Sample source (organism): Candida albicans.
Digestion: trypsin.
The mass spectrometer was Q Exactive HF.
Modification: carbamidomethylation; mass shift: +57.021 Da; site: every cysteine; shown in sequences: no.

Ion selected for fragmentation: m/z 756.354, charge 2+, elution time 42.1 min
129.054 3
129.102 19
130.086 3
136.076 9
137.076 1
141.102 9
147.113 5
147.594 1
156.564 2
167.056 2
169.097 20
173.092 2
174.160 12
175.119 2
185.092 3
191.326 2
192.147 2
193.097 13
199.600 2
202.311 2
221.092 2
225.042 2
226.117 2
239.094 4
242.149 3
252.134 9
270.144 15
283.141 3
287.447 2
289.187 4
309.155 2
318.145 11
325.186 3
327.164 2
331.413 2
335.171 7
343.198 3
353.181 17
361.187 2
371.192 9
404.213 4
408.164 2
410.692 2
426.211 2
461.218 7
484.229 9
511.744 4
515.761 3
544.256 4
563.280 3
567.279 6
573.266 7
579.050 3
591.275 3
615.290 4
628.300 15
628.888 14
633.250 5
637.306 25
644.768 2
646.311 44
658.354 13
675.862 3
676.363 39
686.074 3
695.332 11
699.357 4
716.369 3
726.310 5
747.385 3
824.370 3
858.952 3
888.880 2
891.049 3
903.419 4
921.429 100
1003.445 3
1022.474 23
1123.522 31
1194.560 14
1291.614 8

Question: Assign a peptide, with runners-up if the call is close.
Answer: GYPATTPEGAYDAAK
Confidence: 99%

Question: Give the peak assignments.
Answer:
mz,ion
921.429,y9
646.311,y13 2+
1123.522,y11
637.306,y13-H2O 2+
1022.474,y10
169.097,internal PA
129.102,y1-H2O
270.144,internal PAT
1194.560,y12
193.097,a2
695.332,y7
318.145,b3
371.192,internal PATT
141.102,internal PA-CO
252.134,internal PAT-H2O
136.076,imm Y
1291.614,y13
461.218,y9 2+
573.266,b6-H2O
567.279,y5
147.113,y1
633.250,internal PEGAYD
511.744,y10 2+
903.419,y9-H2O
289.187,y3
404.213,y4
824.370,y8
130.086,y1-NH3
563.280,a6
591.275,b6
221.092,b2
173.092,internal AT

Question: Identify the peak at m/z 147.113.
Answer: At m/z 147.113: y1, corresponding to the last residue (K), charge 1+.

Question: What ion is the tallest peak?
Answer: The peak at m/z 921.429 is y9: the last 9 residues (PEGAYDAAK), charge 1+.

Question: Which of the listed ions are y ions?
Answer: y1, y3, y4, y5, y7, y8, y9, y10, y11, y12 and y13.